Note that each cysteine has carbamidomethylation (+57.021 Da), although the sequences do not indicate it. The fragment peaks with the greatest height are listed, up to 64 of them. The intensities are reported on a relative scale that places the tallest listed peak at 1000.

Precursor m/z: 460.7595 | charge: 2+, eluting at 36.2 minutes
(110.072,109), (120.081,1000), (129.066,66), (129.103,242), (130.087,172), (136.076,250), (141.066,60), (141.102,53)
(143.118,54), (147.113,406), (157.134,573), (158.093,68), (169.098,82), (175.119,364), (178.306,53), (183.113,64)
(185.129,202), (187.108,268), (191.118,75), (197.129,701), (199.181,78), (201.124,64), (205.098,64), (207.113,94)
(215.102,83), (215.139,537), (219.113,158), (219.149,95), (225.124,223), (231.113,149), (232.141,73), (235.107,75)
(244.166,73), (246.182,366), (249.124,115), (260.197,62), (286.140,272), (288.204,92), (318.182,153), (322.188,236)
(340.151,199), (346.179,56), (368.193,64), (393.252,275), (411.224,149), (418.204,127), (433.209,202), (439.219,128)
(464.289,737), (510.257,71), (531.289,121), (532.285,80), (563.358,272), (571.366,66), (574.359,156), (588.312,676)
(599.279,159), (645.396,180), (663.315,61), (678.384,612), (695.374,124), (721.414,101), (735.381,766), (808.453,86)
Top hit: ELDVAFVK
Certainty: very strong, 99%
Modified residues: none; Elemental formula: C43H69N9O13; Mass error: +3.2 ppm; Explained intensity: 44%; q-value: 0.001; Neutral mass: 919.504 Da; Order not shown by the fragments: E1-L2
Ions assigned:
m/z 147.113: y1
m/z 246.182: y2
m/z 393.252: y3
m/z 464.289: y4
m/z 563.358: y5
m/z 678.384: y6
m/z 129.103: y1-18
m/z 130.087: y1-17
m/z 225.124: b2-18
m/z 340.151: b3-18
m/z 439.219: b4-18
m/z 510.257: b5-18
m/z 215.139: a2
m/z 286.140: int(DVA)
m/z 318.182: int(VAF)
m/z 433.209: int(DVAF)
m/z 120.081: imm. F

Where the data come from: Digested with trypsin. Instrument = Orbitrap Fusion Lumos; fragmentation = HCD.